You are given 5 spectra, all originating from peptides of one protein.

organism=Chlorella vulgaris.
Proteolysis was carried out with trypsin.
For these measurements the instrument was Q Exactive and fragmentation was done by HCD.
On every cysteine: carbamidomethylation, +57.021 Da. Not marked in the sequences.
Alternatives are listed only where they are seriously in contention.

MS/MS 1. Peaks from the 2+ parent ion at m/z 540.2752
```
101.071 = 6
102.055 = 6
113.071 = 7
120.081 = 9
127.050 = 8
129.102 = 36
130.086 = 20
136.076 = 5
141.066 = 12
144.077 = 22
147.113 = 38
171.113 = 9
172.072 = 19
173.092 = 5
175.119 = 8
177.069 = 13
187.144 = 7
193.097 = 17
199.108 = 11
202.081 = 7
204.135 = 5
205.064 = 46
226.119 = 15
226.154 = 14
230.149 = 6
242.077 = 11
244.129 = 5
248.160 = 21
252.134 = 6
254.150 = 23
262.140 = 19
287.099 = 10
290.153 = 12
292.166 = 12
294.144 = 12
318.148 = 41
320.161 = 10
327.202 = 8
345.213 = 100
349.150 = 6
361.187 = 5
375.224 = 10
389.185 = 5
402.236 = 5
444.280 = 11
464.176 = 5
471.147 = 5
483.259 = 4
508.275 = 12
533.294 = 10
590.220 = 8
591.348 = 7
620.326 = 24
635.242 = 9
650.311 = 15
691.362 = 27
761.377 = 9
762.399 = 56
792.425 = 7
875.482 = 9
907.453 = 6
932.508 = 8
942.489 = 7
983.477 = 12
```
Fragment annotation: y(1)-H2O = 129.102 | y(1)-NH3 = 130.086 | b(2)-CH4SO = 141.066 | y(1) = 147.113 | a(2) = 177.069 | b(2) = 205.064 | y(2)-H2O = 244.129 | b(3)-CH4SO = 254.150 | y(2) = 262.140 | a(3) = 290.153 | b(3) = 318.148 | y(3) = 375.224 | b(4) = 389.185 | b(6)-CH4SO = 483.259 | prec-CH4SO++ = 508.275 | y(5) = 533.294 | y(6) = 620.326 | y(7) = 691.362 | y(8) = 762.399 | y(9) = 875.482 | y(10) = 932.508
Putative peptide: M(ox)GLAASGTLDK (confident, 99%)

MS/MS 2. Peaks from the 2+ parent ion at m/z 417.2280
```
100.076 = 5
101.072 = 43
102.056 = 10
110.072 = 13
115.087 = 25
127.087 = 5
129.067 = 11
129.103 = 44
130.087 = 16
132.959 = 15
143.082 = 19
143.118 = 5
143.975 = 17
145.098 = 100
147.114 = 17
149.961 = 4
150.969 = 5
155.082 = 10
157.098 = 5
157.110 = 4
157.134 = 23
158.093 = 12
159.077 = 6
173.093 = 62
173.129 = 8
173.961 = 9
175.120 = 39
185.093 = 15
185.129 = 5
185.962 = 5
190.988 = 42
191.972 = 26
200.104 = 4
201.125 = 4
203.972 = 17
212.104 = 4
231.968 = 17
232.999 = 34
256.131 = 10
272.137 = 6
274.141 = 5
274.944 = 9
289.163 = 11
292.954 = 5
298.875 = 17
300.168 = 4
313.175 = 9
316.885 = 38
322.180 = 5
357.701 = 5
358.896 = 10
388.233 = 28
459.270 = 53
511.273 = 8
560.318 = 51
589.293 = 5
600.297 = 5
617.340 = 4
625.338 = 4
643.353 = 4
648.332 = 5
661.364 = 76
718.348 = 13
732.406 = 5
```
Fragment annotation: a(2) = 145.098 | b(2)-H2O = 155.082 | y(1)-H2O = 157.110 | y(1)-NH3 = 158.093 | b(2) = 173.093 | y(1) = 175.120 | b(3)-H2O = 256.131 | y(2)-NH3 = 272.137 | b(3) = 274.141 | y(2) = 289.163 | y(6)-H2O++ = 322.180 | y(7)-H2O++ = 357.701 | y(3) = 388.233 | y(4) = 459.270 | y(5) = 560.318 | y(6)-H2O = 643.353 | y(6) = 661.364 | y(7) = 732.406
Putative peptide: TATTAVNR (confident, 99%)

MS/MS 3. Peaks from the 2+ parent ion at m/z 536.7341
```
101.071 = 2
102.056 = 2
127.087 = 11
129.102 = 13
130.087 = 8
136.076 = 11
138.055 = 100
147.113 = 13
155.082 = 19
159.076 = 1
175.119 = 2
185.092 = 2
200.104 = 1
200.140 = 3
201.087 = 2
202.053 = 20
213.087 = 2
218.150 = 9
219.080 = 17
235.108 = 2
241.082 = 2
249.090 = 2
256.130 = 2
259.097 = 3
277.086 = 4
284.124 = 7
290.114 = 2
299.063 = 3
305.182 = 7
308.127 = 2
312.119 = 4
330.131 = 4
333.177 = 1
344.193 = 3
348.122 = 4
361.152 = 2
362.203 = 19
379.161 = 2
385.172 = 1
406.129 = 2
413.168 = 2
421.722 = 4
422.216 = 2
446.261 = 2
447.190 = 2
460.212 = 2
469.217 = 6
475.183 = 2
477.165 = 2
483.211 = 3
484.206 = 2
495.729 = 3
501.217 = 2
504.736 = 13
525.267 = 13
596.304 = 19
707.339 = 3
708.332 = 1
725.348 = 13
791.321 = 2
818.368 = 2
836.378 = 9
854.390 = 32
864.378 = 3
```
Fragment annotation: imm E = 102.056 | y(1)-H2O = 129.102 | y(1)-NH3 = 130.087 | imm Y = 136.076 | y(1) = 147.113 | b(2)-CH4SO = 155.082 | SA internal = 159.076 | y(2)-H2O = 200.140 | EA internal = 201.087 | y(2) = 218.150 | b(2) = 219.080 | AY internal = 235.108 | M(ox)E-CO internal = 249.090 | M(ox)E internal = 277.086 | b(3)-CH4SO = 284.124 | YGS-H2O internal = 290.114 | y(3) = 305.182 | YGS internal = 308.127 | EEA-H2O internal = 312.119 | EEA internal = 330.131 | y(4)-H2O = 344.193 | b(3) = 348.122 | y(4) = 362.203 | AYGS internal = 379.161 | M(ox)EE internal = 406.129 | b(4)-CH4SO = 413.168 | y(9)-CH4SO++ = 469.217 | b(4) = 477.165 | b(5)-CH4SO = 484.206 | y(9)++ = 501.217 | prec-CH4SO++ = 504.736 | y(5) = 525.267 | y(6) = 596.304 | y(7)-H2O = 707.339 | y(7) = 725.348 | b(8)-CH4SO = 791.321 | y(8)-H2O = 836.378 | y(8) = 854.390
Putative peptide: AM(ox)EEAYGSAK (confident, 99%)

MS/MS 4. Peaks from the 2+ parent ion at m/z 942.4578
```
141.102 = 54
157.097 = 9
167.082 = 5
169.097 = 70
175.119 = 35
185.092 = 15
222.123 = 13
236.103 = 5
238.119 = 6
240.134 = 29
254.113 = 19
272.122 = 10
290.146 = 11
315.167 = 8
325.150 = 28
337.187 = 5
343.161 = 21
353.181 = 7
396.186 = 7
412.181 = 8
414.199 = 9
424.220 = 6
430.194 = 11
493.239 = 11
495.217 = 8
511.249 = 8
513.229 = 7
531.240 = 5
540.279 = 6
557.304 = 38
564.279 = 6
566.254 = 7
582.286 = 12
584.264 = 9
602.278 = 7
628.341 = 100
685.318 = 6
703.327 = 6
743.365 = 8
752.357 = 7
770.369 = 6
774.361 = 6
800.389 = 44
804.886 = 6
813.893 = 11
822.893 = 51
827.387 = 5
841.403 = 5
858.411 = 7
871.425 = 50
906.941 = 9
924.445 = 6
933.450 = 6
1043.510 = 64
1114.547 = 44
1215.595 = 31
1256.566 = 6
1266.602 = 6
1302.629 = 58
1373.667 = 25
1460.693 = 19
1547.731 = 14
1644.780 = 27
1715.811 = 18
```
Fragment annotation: a(2) = 141.102 | PS-CO internal = 157.097 | PS-H2O internal = 167.082 | b(2) = 169.097 | y(1) = 175.119 | PS internal = 185.092 | b(3)-H2O = 222.123 | b(3) = 240.134 | PSS-H2O internal = 254.113 | PSS internal = 272.122 | y(2) = 290.146 | ATAA internal = 315.167 | b(4) = 337.187 | APSS internal = 343.161 | PAPS internal = 353.181 | b(5) = 424.220 | PSSAS internal = 430.194 | b(6)-H2O = 493.239 | b(6) = 511.249 | PSSAST internal = 531.240 | y(5)-NH3 = 540.279 | y(5) = 557.304 | b(7)-H2O = 564.279 | b(7) = 582.286 | y(6) = 628.341 | y(7) = 743.365 | b(9)-H2O = 752.357 | b(9) = 770.369 | y(17)++ = 774.361 | y(8) = 800.389 | y(18)-H2O++ = 813.893 | y(18)++ = 822.893 | b(10) = 841.403 | y(19)++ = 858.411 | y(9) = 871.425 | y(20)++ = 906.941 | b(11)-H2O = 924.445 | prec-H2O++ = 933.450 | y(11) = 1043.510 | y(12) = 1114.547 | y(13) = 1215.595 | b(15) = 1256.566 | y(14) = 1302.629 | y(15) = 1373.667 | y(16) = 1460.693 | y(17) = 1547.731 | y(18) = 1644.780 | y(19) = 1715.811
Putative peptide: APAPSSASTATAAGDAPAVDR (confident, 99%)

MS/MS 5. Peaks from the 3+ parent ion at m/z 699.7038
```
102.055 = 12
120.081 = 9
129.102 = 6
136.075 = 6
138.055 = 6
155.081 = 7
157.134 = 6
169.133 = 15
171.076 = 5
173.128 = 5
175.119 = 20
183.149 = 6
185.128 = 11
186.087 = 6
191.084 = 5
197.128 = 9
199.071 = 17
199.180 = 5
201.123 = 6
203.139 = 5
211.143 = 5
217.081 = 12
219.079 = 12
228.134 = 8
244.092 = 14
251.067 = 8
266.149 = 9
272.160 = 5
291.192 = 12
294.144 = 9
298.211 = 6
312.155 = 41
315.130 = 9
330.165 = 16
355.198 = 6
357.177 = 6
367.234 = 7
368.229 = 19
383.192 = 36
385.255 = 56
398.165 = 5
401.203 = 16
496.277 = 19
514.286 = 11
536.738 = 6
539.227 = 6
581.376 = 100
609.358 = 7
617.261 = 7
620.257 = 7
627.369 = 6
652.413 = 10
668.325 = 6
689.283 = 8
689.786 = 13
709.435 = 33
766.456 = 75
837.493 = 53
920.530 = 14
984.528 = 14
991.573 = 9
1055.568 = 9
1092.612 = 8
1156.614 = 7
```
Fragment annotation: a(1) = 102.055 | LA-CO internal = 157.134 | PV-CO internal = 169.133 | SL-CO internal = 173.128 | y(1) = 175.119 | PI-CO internal = 183.149 | LA internal = 185.128 | AGG internal = 186.087 | AM(ox)-CO internal = 191.084 | PV internal = 197.128 | b(2)-H2O = 199.071 | SL internal = 201.123 | PI internal = 211.143 | b(2) = 217.081 | AM(ox) internal = 219.079 | LN internal = 228.134 | NE internal = 244.092 | SLA internal = 272.160 | y(5)++ = 291.192 | LAL internal = 298.211 | b(3)-H2O = 312.155 | NEA internal = 315.130 | b(3) = 330.165 | LNE internal = 357.177 | y(3)-NH3 = 368.229 | b(4)-H2O = 383.192 | y(3) = 385.255 | b(4) = 401.203 | b(5)-H2O = 496.277 | b(5) = 514.286 | y(5) = 581.376 | b(6)-H2O = 609.358 | b(6) = 627.369 | y(6) = 652.413 | y(7) = 709.435 | y(8) = 766.456 | y(9) = 837.493 | y(10)-CH4SO = 920.530 | y(10) = 984.528 | y(11)-CH4SO = 991.573 | y(11) = 1055.568 | y(12)-CH4SO = 1092.612 | y(12) = 1156.614
Putative peptide: ESLALLNEATAM(ox)AGGAPVPIR (confident, 99%)

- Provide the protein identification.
  Uncharacterized protein (D9Q98_008180, A0A9D4YSZ8).

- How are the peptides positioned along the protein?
  MGLAASGTLDK (36-46), ESLALLNEATAMAGGAPVPIR (277-297), APAPSSASTATAAGDAPAVDR (312-332), TATTAVNR (349-356), AMEEAYGSAK (561-570).

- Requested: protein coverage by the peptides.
  A total of 71 of 764 residues (9%).